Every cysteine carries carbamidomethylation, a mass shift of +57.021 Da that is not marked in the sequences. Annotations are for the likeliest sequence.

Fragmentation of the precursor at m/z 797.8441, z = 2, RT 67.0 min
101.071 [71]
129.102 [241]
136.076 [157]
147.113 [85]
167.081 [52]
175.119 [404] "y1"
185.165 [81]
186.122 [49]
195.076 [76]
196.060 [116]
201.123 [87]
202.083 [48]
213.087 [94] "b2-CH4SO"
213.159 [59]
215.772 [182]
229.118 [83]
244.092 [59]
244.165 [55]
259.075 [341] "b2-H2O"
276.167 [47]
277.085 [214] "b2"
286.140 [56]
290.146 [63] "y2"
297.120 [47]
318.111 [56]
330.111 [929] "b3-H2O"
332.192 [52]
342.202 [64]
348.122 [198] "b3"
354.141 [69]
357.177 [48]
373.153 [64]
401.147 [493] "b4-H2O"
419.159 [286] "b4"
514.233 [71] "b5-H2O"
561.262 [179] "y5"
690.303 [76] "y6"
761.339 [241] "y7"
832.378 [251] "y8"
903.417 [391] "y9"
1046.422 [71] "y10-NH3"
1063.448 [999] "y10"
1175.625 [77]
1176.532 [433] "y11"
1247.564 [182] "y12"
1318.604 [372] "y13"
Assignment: EM[Oxidation]AAICAAAEAAEDR - almost certain
Mods: oxidation on M2 | Backbone bonds with an ion: 11 of 14 | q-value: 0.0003 | Observed mass: 1593.674 Da | Order taken from the database: E1-M2, A11-E13

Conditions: The enzyme used for digestion was trypsin. Data acquired on Q Exactive HF.